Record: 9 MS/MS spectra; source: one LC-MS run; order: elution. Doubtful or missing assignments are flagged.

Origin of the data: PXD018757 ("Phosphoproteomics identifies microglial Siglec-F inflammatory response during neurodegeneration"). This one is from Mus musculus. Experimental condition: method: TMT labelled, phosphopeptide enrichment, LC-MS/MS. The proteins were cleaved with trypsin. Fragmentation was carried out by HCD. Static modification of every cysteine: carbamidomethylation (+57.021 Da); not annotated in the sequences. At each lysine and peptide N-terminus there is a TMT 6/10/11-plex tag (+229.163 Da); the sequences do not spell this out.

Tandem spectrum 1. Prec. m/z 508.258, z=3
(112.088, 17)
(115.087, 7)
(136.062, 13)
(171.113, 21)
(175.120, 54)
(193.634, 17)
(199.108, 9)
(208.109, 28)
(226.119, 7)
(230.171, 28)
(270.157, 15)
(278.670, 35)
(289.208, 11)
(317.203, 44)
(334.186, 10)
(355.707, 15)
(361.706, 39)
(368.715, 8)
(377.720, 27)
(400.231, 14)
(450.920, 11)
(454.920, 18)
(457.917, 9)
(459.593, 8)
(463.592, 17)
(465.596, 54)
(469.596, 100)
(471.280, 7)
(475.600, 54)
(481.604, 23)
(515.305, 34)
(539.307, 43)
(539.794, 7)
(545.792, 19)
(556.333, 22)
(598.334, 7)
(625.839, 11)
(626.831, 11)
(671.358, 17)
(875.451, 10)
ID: SPTSS(+79.97)PTPQRR
Confidence: about even, 55%
Lower-ranked matches: SPTSSPT(+79.97)PQRR, less likely, 30%; SPTS(+79.97)SPTPQRR, less likely, 15%
The fragments leave the site open.
From protein: Dynamin-1 (Dnm1, P39053)
Residues: 774-784
Interpreted peaks (top candidate): 175.120 is y1, 556.333 is y4, 278.670 is y4++, 377.720 is y6++, 317.203 is b1, 515.305 is b3, 539.307 is y4-NH3, 270.157 is y4-NH3++, 368.715 is y6-H2O++, 671.358 is b5-H3PO4, 625.839 is b10-H3PO4++, 289.208 is a1, 475.600 is p-H3PO4+++, 171.113 is PT-CO internal, 199.108 is PT internal, 226.119 is PQ internal, 112.088 is imm(R-NH3), 230.171 is cleaved tag

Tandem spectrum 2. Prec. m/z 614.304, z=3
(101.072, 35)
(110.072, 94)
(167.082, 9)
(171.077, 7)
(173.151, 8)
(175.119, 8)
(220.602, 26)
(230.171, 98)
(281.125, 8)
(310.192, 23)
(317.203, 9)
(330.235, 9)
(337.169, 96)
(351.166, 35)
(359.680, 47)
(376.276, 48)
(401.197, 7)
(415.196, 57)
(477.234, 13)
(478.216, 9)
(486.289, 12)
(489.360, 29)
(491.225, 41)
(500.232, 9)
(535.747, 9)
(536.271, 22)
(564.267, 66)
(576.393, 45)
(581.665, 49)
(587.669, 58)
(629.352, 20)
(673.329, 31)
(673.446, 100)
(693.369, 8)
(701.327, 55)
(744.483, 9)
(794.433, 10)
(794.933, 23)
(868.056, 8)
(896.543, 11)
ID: SCSHQTS(+79.97)APSLK
Confidence: about even, 50%
Lower-ranked matches: SCSHQT(+79.97)SAPSLK, about even, 40%
The fragments leave the site open.
From protein: Ras-related GTP-binding protein C (Rragc, Q99K70)
Residues: 375-386
Interpreted peaks (top candidate): 376.276 is y1, 489.360 is y2, 576.393 is y3, 673.446 is y4, 744.483 is y5, 317.203 is b1, 477.234 is b2, 564.267 is b3, 701.327 is b4, 351.166 is b4++, 415.196 is b5++, 500.232 is b7-H3PO4++, 535.747 is b8-H3PO4++, 536.271 is a3, 673.329 is a4, 101.072 is imm(Q), 110.072 is imm(H), 230.171 is cleaved tag

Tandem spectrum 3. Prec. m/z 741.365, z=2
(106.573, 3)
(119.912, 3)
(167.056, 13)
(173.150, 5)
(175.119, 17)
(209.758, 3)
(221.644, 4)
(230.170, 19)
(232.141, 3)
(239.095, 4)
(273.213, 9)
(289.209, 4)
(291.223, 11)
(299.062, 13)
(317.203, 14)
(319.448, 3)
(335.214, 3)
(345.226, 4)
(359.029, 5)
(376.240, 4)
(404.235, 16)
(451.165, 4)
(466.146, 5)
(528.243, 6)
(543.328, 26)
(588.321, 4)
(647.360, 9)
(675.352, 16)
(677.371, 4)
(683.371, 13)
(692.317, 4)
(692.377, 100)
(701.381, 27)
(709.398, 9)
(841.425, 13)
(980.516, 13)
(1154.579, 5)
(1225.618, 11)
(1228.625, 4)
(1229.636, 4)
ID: SSPSSPS(+79.97)PTLGR
Confidence: almost certain, 98%
Formula: C56[13C]4H102N16[15N]O24P
Calculated mass: 1480.7126 Da
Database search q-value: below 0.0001
From protein: Transmembrane protein 245 (Tmem245, B1AZA5)
Residues: 323-334
Interpreted peaks: 175.119 is y1, 232.141 is y2, 345.226 is y3, 543.328 is y5, 317.203 is b1, 404.235 is b2, 588.321 is b4, 675.352 is b5, 692.317 is y6-H2O, 709.398 is y7-H3PO4, 980.516 is y10-H3PO4, 841.425 is b7-H3PO4, 289.209 is a1, 376.240 is a2, 647.360 is a5, 692.377 is p-H3PO4++, 230.170 is cleaved tag

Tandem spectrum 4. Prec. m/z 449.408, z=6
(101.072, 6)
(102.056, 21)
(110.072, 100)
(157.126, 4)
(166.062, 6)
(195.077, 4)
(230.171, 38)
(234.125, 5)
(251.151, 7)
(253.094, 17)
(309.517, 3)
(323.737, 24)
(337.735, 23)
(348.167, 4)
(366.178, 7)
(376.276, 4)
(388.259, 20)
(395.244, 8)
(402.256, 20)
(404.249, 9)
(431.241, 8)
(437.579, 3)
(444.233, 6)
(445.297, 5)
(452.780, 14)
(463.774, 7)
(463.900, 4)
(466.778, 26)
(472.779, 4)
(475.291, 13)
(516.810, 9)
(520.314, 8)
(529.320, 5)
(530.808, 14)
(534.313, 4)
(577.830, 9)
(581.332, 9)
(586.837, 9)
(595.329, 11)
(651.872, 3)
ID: SKEEQELHDIHSTRS(+79.97)K
Confidence: more likely than not, 70%
Lower-ranked matches: SKEEQELHDIHS(+79.97)TRSK, less likely, 15%; SKEEQELHDIHST(+79.97)RSK, less likely, 15%
The fragments leave the site open.
From protein: Neuronal membrane glycoprotein M6-a (Gpm6a, P35802)
Residues: 256-271
Interpreted peaks (top candidate): 376.276 is y1, 444.233 is y5++, 463.900 is y9+++, 337.735 is b2++, 402.256 is b3++, 466.778 is b4++, 530.808 is b5++, 595.329 is b6++, 651.872 is b7++, 445.297 is y2-H3PO4, 395.244 is y5-H3PO4++, 463.774 is y6-H3PO4++, 520.314 is y7-H3PO4++, 577.830 is y8-H3PO4++, 251.151 is LH internal, 253.094 is HD internal, 366.178 is LHD internal, 101.072 is imm(Q), 102.056 is imm(E), 110.072 is imm(H), 230.171 is cleaved tag

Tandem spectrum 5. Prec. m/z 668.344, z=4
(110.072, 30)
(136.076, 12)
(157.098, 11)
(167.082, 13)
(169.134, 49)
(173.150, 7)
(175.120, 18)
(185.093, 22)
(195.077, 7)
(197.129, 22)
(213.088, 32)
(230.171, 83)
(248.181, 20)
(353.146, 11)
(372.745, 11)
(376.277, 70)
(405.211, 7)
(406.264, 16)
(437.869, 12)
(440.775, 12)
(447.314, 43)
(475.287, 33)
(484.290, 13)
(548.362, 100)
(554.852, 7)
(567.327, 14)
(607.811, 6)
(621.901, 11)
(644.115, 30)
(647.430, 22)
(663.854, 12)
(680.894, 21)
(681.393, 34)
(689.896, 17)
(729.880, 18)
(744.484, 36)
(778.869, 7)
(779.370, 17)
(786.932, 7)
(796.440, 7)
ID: KSHS(+79.97)SPS(+79.97)LNPDASPVTAK
Confidence: about even, 40%
Lower-ranked matches: KSHSS(+79.97)PS(+79.97)LNPDASPVTAK, less likely, 25%; KSHS(+79.97)S(+79.97)PSLNPDASPVTAK, less likely, 15%; KSHS(+79.97)SPSLNPDAS(+79.97)PVTAK, less likely, 10%
The fragments leave the site open.
From protein: PH and SEC7 domain-containing protein 3 (Psd3, Q2PFD7)
Residues: 997-1014
Interpreted peaks (top candidate): 376.277 is y1, 447.314 is y2, 548.362 is y3, 647.430 is y4, 744.484 is y5, 372.745 is y5++, 406.264 is b3++, 778.869 is b9++, 440.775 is b4-H3PO4++, 484.290 is b5-H3PO4++, 729.880 is b9-H3PO4++, 157.098 is SP-CO internal, 167.082 is SP-H2O internal, 169.134 is PV-CO internal, 185.093 is SP internal, 197.129 is PV internal, 213.088 is PD internal, 110.072 is imm(H), 230.171 is cleaved tag

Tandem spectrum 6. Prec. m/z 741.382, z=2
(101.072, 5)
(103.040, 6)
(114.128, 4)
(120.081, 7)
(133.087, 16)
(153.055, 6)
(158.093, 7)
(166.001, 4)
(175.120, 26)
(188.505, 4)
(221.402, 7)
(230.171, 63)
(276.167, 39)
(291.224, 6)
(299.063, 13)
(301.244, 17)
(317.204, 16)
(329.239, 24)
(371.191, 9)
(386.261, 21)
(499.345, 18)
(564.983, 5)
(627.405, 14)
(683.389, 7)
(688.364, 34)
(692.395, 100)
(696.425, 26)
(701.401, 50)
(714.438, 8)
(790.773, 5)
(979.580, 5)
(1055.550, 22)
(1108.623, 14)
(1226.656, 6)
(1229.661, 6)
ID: VGLQS(+79.97)PSVETR
Confidence: highly likely, 90%
Lower-ranked matches: VGLQSPS(+79.97)VETR, less likely, 10%
The fragments leave the site open.
Formula: C57[13C]4H106N16[15N]O23P
Calculated mass: 1480.7490 Da
From protein: Cullin-9 (Cul9, Q80TT8)
Residues: 2436-2446
Interpreted peaks (top candidate): 175.120 is y1, 276.167 is y2, 688.364 is y6, 329.239 is b1, 386.261 is b2, 499.345 is b3, 627.405 is b4, 158.093 is y1-NH3, 1055.550 is y10-H3PO4, 696.425 is b5-H3PO4, 979.580 is b8-H3PO4, 1108.623 is b9-H3PO4, 301.244 is a1, 692.395 is p-H3PO4++, 101.072 is imm(Q), 230.171 is cleaved tag

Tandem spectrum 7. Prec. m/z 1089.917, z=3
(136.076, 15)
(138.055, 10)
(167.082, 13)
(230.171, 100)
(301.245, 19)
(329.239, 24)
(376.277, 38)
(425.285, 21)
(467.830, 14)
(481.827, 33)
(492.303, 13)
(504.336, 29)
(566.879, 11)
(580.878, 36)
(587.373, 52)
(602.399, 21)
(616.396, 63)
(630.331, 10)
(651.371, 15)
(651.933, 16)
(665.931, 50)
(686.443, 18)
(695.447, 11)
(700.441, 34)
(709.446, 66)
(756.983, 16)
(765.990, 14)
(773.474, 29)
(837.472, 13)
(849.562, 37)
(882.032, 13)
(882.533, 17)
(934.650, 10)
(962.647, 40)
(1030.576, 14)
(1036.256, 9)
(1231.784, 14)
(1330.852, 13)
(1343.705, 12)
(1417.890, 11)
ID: VYKLPTAVSLYS(+79.97)PTDEQSVM(+15.99)QK
Confidence: highly likely, 90%
Formula: C135[13C]12H239N29[15N]3O46PS
Calculated mass: 3266.7118 Da
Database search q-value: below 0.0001
From protein: Protein piccolo (Pclo, Q9QYX7)
Residues: 1818-1839
Interpreted peaks: 376.277 is y1, 504.336 is y2, 651.371 is y3, 837.472 is y5, 329.239 is b1, 492.303 is b2, 849.562 is b3, 425.285 is b3++, 962.647 is b4, 481.827 is b4++, 580.878 is b6++, 1231.784 is b7, 616.396 is b7++, 1330.852 is b8, 665.931 is b8++, 1417.890 is b9, 709.446 is b9++, 765.990 is b10++, 587.373 is y3-CH4SO, 686.443 is y4-CH4SO, 773.474 is y5-CH4SO, 1030.576 is y7-CH4SO, 1343.705 is y10-CH4SO, 700.441 is b9-H2O++, 756.983 is b10-H2O++, 882.032 is b12-H3PO4++, 301.245 is a1, 934.650 is a4, 136.076 is imm(Y), 230.171 is cleaved tag, 882.533 is b12-H3PO4++ M+1

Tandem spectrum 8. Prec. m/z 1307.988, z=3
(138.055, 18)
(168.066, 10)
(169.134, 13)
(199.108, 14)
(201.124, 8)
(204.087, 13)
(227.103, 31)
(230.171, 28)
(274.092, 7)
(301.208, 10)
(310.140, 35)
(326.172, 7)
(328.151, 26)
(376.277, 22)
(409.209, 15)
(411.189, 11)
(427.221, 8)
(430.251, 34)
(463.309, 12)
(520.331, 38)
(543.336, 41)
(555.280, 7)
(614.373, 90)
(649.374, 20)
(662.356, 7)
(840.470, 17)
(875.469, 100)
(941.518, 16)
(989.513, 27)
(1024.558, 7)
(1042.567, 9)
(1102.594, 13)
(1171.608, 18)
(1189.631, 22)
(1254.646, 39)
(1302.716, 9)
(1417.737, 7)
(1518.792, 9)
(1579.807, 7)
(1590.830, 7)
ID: AELAPETTET(+79.97)PVETPETVQATDLSLNPEEGSK
Confidence: highly likely, 95%
Formula: C159[13C]8H272N37[15N]2O66P
Calculated mass: 3920.9073 Da
From protein: Proline-rich transmembrane protein 2 (Prrt2, E9PUL5)
Residues: 65-96
Interpreted peaks: 376.277 is y1, 463.309 is y2, 520.331 is y3, 649.374 is y4, 875.469 is y6, 989.513 is y7, 1102.594 is y8, 1189.631 is y9, 1302.716 is y10, 1417.737 is y11, 1518.792 is y12, 301.208 is b1, 430.251 is b2, 543.336 is b3, 614.373 is b4, 840.470 is b6, 941.518 is b7, 1042.567 is b8, 1171.608 is b9, 1024.558 is b8-H2O, 1254.646 is b10-H3PO4, 1579.807 is b13-H3PO4, 199.108 is TP internal, 201.124 is TV internal, 227.103 is PE internal, 310.140 is PET-H2O internal, 326.172 is PVE internal, 328.151 is PET internal, 427.221 is PVET internal, 555.280 is PETVQ internal, 230.171 is cleaved tag

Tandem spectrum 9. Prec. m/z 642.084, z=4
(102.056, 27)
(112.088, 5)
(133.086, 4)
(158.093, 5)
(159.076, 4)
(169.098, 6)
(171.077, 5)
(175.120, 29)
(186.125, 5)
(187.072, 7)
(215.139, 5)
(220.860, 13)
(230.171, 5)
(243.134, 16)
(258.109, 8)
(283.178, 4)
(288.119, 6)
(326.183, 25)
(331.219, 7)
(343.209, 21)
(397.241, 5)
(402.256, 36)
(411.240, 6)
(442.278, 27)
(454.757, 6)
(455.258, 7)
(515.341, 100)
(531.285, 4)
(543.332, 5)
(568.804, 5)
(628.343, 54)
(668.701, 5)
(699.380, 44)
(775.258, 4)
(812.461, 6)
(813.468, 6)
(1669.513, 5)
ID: TALPTS(+79.97)GSSTGELELLAGEVPAR
Confidence: less likely, 25%
Lower-ranked matches: TALPT(+79.97)SGSSTGELELLAGEVPAR, less likely, 20%; TALPTSGS(+79.97)STGELELLAGEVPAR, less likely, 20%; TALPTSGSS(+79.97)TGELELLAGEVPAR, less likely, 15%
The fragments leave the site open.
Interpreted peaks (top candidate): 175.120 is y1, 343.209 is y3, 442.278 is y4, 628.343 is y6, 699.380 is y7, 812.461 is y8, 331.219 is b1, 402.256 is b2, 515.341 is b3, 158.093 is y1-NH3, 326.183 is y3-NH3, 159.076 is TG internal, 169.098 is PA internal, 187.072 is GE internal, 215.139 is EL-CO internal, 243.134 is EL internal, 258.109 is AGE internal, 288.119 is TGE internal, 102.056 is imm(E), 112.088 is imm(R-NH3), 230.171 is cleaved tag, 813.468 is y8 M+1